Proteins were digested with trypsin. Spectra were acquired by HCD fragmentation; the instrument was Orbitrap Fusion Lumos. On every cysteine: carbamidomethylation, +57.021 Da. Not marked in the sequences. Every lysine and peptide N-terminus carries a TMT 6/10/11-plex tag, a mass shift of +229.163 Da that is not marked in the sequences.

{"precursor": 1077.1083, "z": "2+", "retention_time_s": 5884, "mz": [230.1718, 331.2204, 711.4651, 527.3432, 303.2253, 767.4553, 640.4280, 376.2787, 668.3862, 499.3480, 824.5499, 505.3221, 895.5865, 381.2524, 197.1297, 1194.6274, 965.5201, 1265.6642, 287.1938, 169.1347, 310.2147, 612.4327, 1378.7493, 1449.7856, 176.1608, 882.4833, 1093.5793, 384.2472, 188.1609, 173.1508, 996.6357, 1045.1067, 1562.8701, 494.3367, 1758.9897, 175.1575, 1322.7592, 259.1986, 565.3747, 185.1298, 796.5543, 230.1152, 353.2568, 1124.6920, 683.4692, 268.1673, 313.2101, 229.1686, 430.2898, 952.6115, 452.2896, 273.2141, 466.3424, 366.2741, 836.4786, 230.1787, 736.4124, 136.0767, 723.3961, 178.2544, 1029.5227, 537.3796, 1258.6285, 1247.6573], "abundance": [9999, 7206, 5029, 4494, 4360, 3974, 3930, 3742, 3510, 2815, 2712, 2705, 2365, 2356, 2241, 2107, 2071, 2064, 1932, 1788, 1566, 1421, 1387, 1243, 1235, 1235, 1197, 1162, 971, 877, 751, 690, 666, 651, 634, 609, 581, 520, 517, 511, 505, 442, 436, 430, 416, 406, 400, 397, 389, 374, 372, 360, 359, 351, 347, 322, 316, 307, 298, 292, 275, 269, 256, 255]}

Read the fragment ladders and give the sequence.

For the precursor at m/z 1077.1083 in charge state 2+, the neutral mass is 2152.202 Da.

Reading from the C-terminal end, the y series starts at water plus a proton (19.018):
y1 376.2787: +357.2609 = K(+229.16)
y2 505.3221: +129.0434 = E
y3 668.3862: +163.0641 = Y
y4 767.4553: +99.0691 = V
y5 882.4833: +115.0280 = D
y6 1029.5227: +147.0394 = M(+15.99)
y8 1258.6285: +229.1058 = tentatively Q + T, order unknown
From the final y ion to the whole peptide (MH+): 894.58 = an unread stretch

b series, reading in from the N-terminus, initial value a proton (1.007):
b1 331.2204: +330.2131 = T with the terminal +229.16
b3 527.3432: +196.1228 = tentatively P + V, order unknown
b4 640.4280: +113.0848 = L/I
b5 711.4651: +71.0371 = A
b6 824.5499: +113.0848 = L/I
b7 895.5865: +71.0366 = A
b8 996.6357: +101.0492 = T
b9 1124.6920: +128.0563 = Q

Together the steps give T(196.1228 Da)LALATQM[Oxidation]DVYEK, with each open stretch written as its mass. I and L are not distinguished.

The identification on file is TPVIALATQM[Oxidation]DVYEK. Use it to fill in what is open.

196.1228 Da is PV, whose residues add up to 196.121.
Total: 2152.186 Da calculated, 2152.202 Da from the precursor.

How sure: 0.99
Explained peaks:
376.28 y1
505.32 y2
668.39 y3
767.46 y4
882.48 y5
1029.52 y6
1258.63 y8
331.22 b1
527.34 b3
640.43 b4
711.47 b5
824.55 b6
895.59 b7
996.64 b8
1124.69 b9
965.52 y6-CH4SO
1093.58 y7-CH4SO
1194.63 y8-CH4SO
1265.66 y9-CH4SO
1378.75 y10-CH4SO
1449.79 y11-CH4SO
1562.87 y12-CH4SO
1758.99 y14-CH4SO
1322.76 b11-CH4SO
303.23 a1
499.35 a3
612.43 a4
683.47 a5
796.55 a6
1045.11 prec-CH4SO(2+)
169.13 PV-CO internal
185.13 IA internal
197.13 PV internal
230.12 TQ internal
310.21 PVI internal
381.25 PVIA internal
494.34 PVIAL internal
565.37 PVIALA internal
136.08 imm(Y)
230.17 tag ion